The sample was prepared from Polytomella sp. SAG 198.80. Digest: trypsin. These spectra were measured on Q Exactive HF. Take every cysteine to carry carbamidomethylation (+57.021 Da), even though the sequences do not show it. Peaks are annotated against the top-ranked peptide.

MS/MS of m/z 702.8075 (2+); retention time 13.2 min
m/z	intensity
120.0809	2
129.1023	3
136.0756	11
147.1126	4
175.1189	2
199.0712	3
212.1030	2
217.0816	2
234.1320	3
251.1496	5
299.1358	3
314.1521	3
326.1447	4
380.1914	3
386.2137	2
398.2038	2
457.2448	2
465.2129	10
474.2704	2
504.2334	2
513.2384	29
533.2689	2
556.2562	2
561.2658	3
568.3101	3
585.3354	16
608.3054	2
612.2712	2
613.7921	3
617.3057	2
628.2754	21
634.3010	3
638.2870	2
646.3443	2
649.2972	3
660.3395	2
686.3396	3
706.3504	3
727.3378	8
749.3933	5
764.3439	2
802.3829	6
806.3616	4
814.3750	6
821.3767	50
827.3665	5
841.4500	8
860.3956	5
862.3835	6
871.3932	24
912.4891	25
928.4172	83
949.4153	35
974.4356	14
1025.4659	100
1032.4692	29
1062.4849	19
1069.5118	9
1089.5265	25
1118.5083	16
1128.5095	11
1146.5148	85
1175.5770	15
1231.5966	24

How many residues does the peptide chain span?
It has 13 residues.

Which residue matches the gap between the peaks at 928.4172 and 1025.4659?
The gap amounts to 97.0487; the matching residue is proline (P) at residue mass 97.0528.

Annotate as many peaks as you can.
- 147.1126: y1
- 465.2129: y4
- 628.2754: y5
- 727.3378: y6
- 814.3750: y7
- 871.3932: y8
- 928.4172: y9
- 1025.4659: y10
- 513.2384: y10^2
- 638.2870: y12^2
- 217.0816: b2
- 129.1023: y1-18
- 504.2334: y10-18^2
- 199.0712: b2-18
- 212.1030: internal PGG
- 299.1358: internal PGGS
- 398.2038: internal PGGSV
- 561.2658: internal PGGSVY
- 136.0756: Imm-Y

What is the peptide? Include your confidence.
1) ESYPGGSVYCASK: 99%

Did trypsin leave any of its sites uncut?
No site was missed.

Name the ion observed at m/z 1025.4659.
mz=1025.4659; ion=y10; description=the last 10 residues (PGGSVYCASK), charge 1+